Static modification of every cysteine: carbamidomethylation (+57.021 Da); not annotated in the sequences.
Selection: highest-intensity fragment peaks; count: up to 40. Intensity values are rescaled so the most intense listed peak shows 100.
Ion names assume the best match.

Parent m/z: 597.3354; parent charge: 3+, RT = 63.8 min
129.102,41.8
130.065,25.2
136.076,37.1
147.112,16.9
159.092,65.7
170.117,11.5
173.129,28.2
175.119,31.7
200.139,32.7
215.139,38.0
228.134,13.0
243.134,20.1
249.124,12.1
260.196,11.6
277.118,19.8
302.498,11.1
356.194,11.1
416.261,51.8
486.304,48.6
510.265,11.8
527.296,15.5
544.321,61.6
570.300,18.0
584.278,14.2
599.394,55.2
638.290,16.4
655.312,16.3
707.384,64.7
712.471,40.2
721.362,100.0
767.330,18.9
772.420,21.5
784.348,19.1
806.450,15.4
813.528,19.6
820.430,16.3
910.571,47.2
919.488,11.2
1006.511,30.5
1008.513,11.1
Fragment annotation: 175.119 = y1 +R, 486.304 = y4 +TLP, 599.394 = y5 +L, 712.471 = y6 +L, 813.528 = y7 +T, 910.571 = y8 +P, 243.134 = b2 +LE, 215.139 = a2
Match: LEM[Oxidation]SKFQPTLLTLPR (confident)
Modified residues: oxidation on M3
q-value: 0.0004
Protein: Plasma protease C1 inhibitor (SERPING1, P05155)
Measured neutral mass: 1788.984 Da
Residues whose order the peaks leave open: L1-E2, M3-Q7, T12-P14

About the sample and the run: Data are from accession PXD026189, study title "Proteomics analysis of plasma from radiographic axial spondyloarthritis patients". The biological material was derived from Homo sapiens. Conditions of this sample: material: depleted plasma; treatment: adalimumab; clinical group: axial spondyloarthritis, responder. The digestion used trypsin. Run on Q Exactive HF.